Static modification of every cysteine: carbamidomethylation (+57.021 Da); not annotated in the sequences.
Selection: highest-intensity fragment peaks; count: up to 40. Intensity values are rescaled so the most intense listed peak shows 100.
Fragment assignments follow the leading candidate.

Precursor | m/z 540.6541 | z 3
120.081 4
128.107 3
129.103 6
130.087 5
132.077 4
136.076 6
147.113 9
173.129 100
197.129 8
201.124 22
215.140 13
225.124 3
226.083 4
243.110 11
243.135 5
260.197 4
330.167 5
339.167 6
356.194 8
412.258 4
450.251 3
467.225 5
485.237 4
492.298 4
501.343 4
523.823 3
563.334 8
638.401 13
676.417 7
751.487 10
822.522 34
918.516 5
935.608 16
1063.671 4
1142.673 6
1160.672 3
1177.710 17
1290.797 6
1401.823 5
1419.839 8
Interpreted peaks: 147.113 [y1]; 260.197 [y2]; 501.343 [y4]; 638.401 [y5]; 751.487 [y6]; 822.522 [y7]; 935.608 [y8]; 1063.671 [y9]; 1177.710 [y10]; 1290.797 [y11]; 1419.839 [y12]; 201.124 [b2]; 330.167 [b3]; 129.103 [y1-H2O]; 130.087 [y1-NH3]; 523.823 [y9-NH3^2]; 1401.823 [y12-H2O]; 173.129 [a2]; 215.140 [int. LE-CO]; 225.124 [int. LE-H2O]; 243.110 [int. NQ]; 243.135 [int. LE]; 356.194 [int. INQ]; 450.251 [int. ALHQ]; 485.237 [int. EINQ]; 492.298 [int. LHQL]
Proposed peptide: SLEINQIALHQLIK
Posterior probability: 99%
Modifications: none; Formula: C73H126N20O21; Precursor mass error: -0.1 ppm; Backbone bonds with an ion: 11 of 13; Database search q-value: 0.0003; Observed mass: 1618.940 Da; Order not shown by the fragments: S1-L2, Q11-L12

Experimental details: Source organism: Enterobacter cloacae. Experimental condition: strain: ATCC 23355; material: cell lysate; extract: streptavidin enrichment of click-labelled proteins. Digested with trypsin. Source instrument: Q Exactive Plus. Note that fragments of known charge are reported as if singly charged.